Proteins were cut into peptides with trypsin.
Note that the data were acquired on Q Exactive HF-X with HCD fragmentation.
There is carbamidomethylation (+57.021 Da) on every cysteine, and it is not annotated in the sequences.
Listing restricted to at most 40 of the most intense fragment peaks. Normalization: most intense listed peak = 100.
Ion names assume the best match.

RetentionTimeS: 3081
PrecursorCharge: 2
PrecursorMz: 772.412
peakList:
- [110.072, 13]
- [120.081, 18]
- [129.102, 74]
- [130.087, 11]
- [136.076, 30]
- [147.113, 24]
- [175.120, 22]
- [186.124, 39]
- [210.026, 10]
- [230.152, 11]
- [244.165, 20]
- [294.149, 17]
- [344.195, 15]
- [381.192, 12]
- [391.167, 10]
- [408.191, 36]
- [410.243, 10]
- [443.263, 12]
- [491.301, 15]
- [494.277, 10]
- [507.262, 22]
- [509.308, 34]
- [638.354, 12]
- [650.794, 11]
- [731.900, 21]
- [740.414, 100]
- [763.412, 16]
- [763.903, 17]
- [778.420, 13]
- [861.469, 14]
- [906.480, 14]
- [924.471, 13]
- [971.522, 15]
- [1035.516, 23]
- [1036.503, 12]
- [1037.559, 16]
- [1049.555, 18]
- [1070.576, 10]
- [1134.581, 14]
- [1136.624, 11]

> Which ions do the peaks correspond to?
y1-H2O 129.102
y1-NH3 130.087
y1 147.113
internal GK 186.124
y2-CH4SO 230.152
y2 294.149
y3-CH4SO 344.195
y7-NH3²⁺ 381.192
y3-NH3 391.167
y3 408.191
b4 410.243
y4-CH4SO 443.263
b5-H2O 491.301
y4 507.262
b5 509.308
b6 638.354
p-CH4SO²⁺ 740.414
p-H2O²⁺ 763.412
p-NH3²⁺ 763.903
y7 778.420
y8 906.480
b9 924.471
y9-CH4SO 971.522
y9 1035.516
b10 1037.559
y10 1134.581
b11 1136.624

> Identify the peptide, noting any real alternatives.
(-17.03)-QLGKVEQSAIVNM(+15.99)K
Confidence: 99%

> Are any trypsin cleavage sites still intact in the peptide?
n = 1; after K4.

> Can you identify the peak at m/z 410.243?
m/z 410.243 is identified as b4, representing the first 4 residues (QLGK), charge 1+.